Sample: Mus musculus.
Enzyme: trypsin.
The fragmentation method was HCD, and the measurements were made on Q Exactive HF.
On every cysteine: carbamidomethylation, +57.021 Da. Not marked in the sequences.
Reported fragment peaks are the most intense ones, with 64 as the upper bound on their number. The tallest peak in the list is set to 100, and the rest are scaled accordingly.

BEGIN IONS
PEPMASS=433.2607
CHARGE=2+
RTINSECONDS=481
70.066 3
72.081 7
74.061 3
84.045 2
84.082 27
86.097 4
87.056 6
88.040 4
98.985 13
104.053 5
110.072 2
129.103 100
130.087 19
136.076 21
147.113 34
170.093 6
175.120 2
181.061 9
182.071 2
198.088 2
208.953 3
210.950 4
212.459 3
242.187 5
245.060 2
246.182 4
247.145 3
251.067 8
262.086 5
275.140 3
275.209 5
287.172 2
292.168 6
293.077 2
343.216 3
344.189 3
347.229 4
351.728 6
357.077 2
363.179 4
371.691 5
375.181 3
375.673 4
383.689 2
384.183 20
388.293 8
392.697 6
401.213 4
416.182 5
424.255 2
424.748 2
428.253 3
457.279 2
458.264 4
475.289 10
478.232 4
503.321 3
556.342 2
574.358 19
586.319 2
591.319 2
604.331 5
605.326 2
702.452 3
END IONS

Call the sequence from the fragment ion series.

Precursor (2+) at m/z 433.2607: neutral mass 864.507 Da.

Reading from the C-terminal end, the y series starts at water plus a proton (19.018):
y1 147.113: +128.095 = K
y2 275.209: +128.096 = K
y3 388.293: +113.084 = L/I
y4 503.321: +115.028 = D
y5 574.358: +71.037 = A
y6 702.452: +128.094 = K
Whole peptide (MH+) minus the last y ion: 163.06 = Y

b ions, from the N-terminus, starting at a proton (1.007):
b2 292.168: +291.161 = a gap, perhaps K + Y
b? 478.232: +186.064 = a gap, perhaps W, or A + D, or E + G
b? 591.319: +113.087 = L/I
From the final b ion to the whole peptide (MH+ minus water): 256.18 = perhaps K + K

Match: YKADLKK, calculated mass 864.507 Da. The mass differences alone cannot distinguish L from I.

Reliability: high
Labelled peaks: {"y1": 147.113, "y2": 275.209, "y3": 388.293, "y4": 503.321, "y5": 574.358, "y6": 702.452, "y6²⁺": 351.728, "b2": 292.168, "b4": 478.232, "b5": 591.319, "y1-H2O": 129.103, "y1-NH3": 130.087, "y5-H2O": 556.342, "y6-NH3²⁺": 343.216, "b2-NH3": 275.140, "precursor-H2O²⁺": 424.255, "precursor-NH3²⁺": 424.748, "int KADL": 428.253, "Imm-K-NH3": 84.082, "Imm-L/I": 86.097, "Imm-D": 88.040, "Imm-Y": 136.076}